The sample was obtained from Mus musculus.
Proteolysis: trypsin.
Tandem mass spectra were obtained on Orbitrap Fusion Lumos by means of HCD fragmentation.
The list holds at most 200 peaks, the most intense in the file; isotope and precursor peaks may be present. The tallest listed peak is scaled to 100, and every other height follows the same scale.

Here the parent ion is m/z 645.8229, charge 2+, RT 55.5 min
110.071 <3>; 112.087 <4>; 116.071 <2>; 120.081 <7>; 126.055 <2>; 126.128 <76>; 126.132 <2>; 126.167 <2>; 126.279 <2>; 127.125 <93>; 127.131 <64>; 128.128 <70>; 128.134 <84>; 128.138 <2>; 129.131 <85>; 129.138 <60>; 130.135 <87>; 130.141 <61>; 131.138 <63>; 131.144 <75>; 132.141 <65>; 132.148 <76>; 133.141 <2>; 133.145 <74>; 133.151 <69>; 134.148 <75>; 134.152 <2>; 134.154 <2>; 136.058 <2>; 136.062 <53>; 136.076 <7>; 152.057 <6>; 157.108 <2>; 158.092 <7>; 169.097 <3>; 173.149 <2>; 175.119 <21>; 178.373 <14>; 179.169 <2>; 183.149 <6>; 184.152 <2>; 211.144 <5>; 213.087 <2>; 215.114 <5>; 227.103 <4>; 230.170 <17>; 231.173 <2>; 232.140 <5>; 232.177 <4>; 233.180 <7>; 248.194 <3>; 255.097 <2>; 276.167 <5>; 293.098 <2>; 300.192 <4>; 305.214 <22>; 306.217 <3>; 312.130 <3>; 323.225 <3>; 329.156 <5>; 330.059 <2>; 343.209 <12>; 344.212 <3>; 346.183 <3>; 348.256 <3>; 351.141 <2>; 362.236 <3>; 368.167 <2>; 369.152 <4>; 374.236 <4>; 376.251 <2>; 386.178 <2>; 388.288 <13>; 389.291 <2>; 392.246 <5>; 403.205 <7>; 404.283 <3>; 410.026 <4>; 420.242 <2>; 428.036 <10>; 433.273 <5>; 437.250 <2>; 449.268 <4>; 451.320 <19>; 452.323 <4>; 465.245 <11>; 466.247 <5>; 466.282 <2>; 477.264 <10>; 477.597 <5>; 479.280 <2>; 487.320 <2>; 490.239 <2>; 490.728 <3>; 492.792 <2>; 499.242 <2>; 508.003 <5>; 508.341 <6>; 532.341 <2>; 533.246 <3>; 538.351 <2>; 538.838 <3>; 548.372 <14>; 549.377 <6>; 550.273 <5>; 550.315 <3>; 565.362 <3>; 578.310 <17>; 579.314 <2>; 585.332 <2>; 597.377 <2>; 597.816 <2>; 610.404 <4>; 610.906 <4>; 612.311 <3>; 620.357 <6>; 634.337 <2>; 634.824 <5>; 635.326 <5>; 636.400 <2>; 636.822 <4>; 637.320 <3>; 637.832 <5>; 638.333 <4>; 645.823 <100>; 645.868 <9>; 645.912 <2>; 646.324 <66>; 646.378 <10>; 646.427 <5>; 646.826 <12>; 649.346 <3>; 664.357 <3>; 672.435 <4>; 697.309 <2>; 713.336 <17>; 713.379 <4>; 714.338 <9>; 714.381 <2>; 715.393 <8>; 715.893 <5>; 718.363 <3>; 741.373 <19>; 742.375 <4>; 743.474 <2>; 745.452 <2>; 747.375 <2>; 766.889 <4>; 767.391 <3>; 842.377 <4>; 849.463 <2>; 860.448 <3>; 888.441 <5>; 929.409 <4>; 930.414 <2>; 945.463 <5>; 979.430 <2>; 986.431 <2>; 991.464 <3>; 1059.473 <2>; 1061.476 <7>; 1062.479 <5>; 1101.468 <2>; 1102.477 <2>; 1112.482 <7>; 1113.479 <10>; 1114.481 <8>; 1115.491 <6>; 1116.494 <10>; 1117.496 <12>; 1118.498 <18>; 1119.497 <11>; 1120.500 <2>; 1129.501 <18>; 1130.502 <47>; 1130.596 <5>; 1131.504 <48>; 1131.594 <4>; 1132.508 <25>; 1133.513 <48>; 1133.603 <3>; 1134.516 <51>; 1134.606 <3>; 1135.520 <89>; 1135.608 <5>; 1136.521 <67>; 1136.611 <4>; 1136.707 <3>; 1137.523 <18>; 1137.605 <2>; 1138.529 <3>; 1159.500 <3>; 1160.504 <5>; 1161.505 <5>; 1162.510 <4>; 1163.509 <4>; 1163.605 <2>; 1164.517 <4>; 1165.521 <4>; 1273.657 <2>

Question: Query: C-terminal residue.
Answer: R = arginine.

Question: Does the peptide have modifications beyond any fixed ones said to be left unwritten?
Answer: Yes, this peptide carries a TMTpro tag on the N-terminus.

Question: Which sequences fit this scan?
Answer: [TMTpro]-GSEYFGNGR
Confidence: 0.99

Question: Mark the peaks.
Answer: 645.82 precursor++, 127.13 reporter, 130.14 reporter, 129.13 reporter, 128.13 reporter, 126.13 reporter, 132.15 reporter, 131.14 reporter, 134.15 reporter, 133.15 reporter, 128.13 reporter, 133.15 reporter, 646.32 precursor++ iso1, 132.14 reporter, 127.13 reporter, 131.14 reporter, 130.14 reporter, 129.14 reporter, 305.21 cleaved tag, 175.12 y1, 741.37 b4, 578.31 b3, 713.34 y6, 646.83 precursor++ iso2, 714.34 y6 iso1, 158.09 y1-NH3, 136.08 imm Y, 120.08 imm F, 403.21 y4, 329.16 y3-NH3, 550.27 y5, 888.44 b5, 945.46 b6, 232.14 y2, 215.11 y2-NH3, 449.27 b2, 636.82 precursor-H2O++, 713.38 a4, 842.38 y7, 742.38 b4 iso1, 112.09 imm R-NH3, 929.41 y8, 533.25 y5-NH3, 362.24 b1, 860.45 a5, 637.32 precursor-H2O++ iso1, 550.32 a3, 306.22 cleaved tag iso1, 346.18 y3, 133.14 reporter, 579.31 b3 iso1, 128.14 reporter, 714.38 a4 iso1, 126.13 reporter, 386.18 y4-NH3, 134.15 reporter, 157.11 y1-H2O, 134.15 reporter, 930.41 y8 iso1

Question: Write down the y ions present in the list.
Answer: y1, y2, y3, y4, y5, y6, y7 and y8.

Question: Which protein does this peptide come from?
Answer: Pancreatic alpha-amylase 2a5 (Amy2a5, P00688), residues 256 to 264; it is shared, with other genes numbering 1.

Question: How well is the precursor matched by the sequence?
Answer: A theoretical m/z of 645.8235 puts the error at -1.0 ppm.